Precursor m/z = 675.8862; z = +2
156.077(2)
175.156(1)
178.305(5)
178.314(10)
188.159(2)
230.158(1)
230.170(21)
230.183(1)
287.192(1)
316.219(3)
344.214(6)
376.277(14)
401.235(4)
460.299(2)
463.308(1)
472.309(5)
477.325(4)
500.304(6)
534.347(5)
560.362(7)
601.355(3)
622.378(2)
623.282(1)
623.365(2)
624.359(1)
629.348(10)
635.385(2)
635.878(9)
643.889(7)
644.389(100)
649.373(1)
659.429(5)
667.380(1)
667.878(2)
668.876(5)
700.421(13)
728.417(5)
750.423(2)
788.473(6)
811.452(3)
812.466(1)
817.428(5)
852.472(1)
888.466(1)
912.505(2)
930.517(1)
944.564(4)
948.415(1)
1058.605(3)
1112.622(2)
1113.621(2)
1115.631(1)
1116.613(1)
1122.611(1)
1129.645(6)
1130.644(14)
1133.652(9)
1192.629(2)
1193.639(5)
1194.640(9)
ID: [TMT6plex]-GSGGLTDASK[TMT6plex] - strong, 90%
Mods: a TMT 6/10/11-plex tag on the N-terminus and a TMT 6/10/11-plex tag on K10
Intensity explained: 16%
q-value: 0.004
Measured neutral mass: 1349.758 Da
Termini: one end was not made by the enzyme
Marked peaks:
230.170: intact tag
287.192: b1
376.277: y1
463.308: y2
534.347: y3
601.355: b5
649.373: y4
667.380: precursor-17(2+)
750.423: y5
817.428: b7
888.466: b8

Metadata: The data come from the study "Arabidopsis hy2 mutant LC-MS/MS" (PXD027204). The specimen is from Arabidopsis thaliana. Experimental condition: strain: Col-4; material: seedlings; genotype: wild type; medium: half-strength Murashige and Skoog, 1% sucrose, agar; fraction: 5. The peptides result from digestion with trypsin. Data were collected with HCD fragmentation on Orbitrap Fusion Lumos.